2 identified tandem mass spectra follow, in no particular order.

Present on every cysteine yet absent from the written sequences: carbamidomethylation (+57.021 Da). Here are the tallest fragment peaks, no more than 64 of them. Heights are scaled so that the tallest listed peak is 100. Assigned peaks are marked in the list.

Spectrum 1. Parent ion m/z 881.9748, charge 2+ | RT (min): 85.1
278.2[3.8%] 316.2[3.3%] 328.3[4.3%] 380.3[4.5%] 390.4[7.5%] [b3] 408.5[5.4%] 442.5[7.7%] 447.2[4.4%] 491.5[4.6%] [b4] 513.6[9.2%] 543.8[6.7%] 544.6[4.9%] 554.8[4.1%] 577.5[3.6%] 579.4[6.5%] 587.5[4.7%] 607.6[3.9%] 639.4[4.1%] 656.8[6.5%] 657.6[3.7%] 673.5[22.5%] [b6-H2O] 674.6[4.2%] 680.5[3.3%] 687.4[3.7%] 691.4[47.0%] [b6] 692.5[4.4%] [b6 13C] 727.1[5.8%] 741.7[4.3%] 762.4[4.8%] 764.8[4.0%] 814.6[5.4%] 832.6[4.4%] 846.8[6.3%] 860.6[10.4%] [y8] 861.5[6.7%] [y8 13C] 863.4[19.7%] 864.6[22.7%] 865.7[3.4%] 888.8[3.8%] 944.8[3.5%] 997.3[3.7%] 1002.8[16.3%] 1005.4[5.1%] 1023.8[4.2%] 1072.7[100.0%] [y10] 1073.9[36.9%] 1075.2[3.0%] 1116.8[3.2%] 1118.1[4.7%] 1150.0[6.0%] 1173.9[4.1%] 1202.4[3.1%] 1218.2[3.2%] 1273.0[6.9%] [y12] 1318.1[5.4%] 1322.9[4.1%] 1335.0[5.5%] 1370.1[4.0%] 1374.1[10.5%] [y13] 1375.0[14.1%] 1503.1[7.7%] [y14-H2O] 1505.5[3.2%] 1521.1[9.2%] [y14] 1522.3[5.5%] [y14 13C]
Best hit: NKFTSIPDAMDIVLAK
Confidence: very likely
PTMs: none
Formula: C79H131N19O24S

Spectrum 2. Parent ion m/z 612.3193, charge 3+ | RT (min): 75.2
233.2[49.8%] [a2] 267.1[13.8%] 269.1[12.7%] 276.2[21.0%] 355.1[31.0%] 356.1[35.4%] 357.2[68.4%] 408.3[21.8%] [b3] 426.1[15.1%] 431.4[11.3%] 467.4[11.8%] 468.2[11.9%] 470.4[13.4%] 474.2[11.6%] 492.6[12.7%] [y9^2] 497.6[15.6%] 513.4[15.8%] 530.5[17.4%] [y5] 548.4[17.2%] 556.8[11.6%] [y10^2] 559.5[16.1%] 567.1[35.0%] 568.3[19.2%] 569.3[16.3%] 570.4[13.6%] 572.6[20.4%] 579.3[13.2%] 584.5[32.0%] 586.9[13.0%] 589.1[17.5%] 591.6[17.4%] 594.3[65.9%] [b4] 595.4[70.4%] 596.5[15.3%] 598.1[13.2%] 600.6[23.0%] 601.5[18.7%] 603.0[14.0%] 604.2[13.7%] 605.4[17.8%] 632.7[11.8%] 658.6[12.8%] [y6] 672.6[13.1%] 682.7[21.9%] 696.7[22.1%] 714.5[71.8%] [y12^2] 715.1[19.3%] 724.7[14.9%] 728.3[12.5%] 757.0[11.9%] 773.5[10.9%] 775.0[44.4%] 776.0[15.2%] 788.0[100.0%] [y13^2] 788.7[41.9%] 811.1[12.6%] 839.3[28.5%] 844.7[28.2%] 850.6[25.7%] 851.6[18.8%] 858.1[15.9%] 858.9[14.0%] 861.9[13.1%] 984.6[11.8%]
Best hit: LFM(+15.99)WEEPEVQAALKK
Confidence: near certain
PTMs: oxidation on M3
Formula: C85H131N19O24S

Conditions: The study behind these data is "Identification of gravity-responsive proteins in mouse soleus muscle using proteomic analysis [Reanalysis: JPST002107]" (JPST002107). Organism(s): Mus musculus. The proteins were cleaved with trypsin. Data were collected with CID fragmentation on LTQ Orbitrap Elite. The fragment scans are low resolution (about ±0.5 m/z).